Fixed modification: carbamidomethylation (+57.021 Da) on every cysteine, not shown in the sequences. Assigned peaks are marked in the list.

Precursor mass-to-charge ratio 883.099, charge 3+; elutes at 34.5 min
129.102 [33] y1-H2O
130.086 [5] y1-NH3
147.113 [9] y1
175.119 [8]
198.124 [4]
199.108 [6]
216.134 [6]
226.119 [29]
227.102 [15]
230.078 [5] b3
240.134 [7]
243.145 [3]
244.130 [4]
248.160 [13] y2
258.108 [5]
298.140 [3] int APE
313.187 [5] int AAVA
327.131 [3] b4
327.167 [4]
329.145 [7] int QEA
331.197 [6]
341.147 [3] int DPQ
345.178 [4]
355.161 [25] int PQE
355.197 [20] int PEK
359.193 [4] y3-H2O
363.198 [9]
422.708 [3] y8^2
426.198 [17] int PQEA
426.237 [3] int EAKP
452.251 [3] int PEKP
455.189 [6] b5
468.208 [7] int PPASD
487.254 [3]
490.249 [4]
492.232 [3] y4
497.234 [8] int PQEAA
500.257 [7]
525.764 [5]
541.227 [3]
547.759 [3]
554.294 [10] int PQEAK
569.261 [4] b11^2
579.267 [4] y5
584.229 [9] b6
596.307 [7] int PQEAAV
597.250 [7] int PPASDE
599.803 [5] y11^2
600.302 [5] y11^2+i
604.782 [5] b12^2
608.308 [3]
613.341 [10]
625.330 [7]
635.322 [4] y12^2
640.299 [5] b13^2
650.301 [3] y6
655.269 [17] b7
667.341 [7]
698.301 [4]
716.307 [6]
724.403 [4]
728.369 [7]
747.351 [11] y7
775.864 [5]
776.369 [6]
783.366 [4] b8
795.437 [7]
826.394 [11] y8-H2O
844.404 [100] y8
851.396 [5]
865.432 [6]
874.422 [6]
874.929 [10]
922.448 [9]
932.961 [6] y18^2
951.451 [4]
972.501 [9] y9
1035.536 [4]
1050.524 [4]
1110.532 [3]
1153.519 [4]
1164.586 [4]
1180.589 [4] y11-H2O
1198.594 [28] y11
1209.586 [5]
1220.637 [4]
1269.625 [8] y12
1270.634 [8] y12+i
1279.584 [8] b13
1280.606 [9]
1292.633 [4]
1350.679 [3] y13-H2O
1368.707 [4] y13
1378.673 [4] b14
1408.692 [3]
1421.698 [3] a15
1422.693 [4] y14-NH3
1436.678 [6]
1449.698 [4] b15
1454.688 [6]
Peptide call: GGDPQEAKPQEAAVAPEKPPASDETK [0.99]
Modifications: none
Formula: C112H179N31O43
Theoretical neutral mass: 2646.2773 Da
Intensity explained: 62%
Protein: Myristoylated alanine-rich C-kinase substrate (MARCKS, P29966)
Position in protein: 231-256
Protein's organism: Homo sapiens
Neutral mass: 2646.275 Da
Order taken from the database: G1-D3, P9-E11, P16-E17, D23-E24

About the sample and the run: The origin of the sample is Homo sapiens. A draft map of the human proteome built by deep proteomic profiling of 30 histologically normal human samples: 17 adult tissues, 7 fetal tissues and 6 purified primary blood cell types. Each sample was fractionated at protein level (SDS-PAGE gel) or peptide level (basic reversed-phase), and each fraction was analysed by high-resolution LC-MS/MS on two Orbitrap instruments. The experiment used HCD for fragmentation.